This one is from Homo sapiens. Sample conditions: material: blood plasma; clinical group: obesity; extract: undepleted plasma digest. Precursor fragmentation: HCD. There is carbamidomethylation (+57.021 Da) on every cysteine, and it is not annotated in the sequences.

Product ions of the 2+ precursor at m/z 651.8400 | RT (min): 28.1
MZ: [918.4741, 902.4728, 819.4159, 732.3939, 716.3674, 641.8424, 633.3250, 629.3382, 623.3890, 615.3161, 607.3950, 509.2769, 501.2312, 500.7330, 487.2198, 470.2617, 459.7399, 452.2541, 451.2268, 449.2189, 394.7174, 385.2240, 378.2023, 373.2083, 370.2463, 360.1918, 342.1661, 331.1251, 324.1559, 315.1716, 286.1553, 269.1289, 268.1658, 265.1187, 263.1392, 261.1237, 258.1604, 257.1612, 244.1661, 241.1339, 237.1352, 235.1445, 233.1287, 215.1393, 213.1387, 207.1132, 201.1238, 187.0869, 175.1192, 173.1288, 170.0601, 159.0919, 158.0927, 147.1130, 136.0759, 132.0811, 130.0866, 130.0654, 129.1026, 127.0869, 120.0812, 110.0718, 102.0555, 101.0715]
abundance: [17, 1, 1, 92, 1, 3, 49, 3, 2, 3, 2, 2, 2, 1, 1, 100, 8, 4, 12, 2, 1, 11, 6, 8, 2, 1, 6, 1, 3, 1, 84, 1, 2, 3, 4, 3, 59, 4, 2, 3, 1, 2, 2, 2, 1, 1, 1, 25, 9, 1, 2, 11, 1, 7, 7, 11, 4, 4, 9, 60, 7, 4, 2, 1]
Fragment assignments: Imm-E = 102.0555; y1-H2O = 129.1026; y1-NH3 = 130.0866; Imm-Y = 136.0759; y1 = 147.1130; Imm-W = 159.0919; internal-YP-CO = 233.1287; internal-VY-CO = 235.1445; internal-VW-CO = 258.1604; internal-YP = 261.1237; internal-VY = 263.1392; internal-VW = 286.1553; internal-PPE = 324.1559; internal-VYP = 360.1918; y3 = 373.2083; internal-VWV = 385.2240; internal-WVY = 449.2189; y7-NH3++ = 451.2268; y4-H2O = 452.2541; y7++ = 459.7399; y4 = 470.2617; internal-YPPE = 487.2198; y8++ = 509.2769; y5-H2O = 615.3161; y5 = 633.3250; y6 = 732.3939; y7 = 918.4741
Peptide: [+42.0106]-DKVWVYPPEK (0.80); alternatively DK[+42.0106]VWVYPPEK (0.20)
Too few site-determining ions to place the modification firmly.
From protein: Hemopexin (HPX, P02790); Protein positions: 114-123; Taxon: Homo sapiens; Precursor neutral mass: 1301.665 Da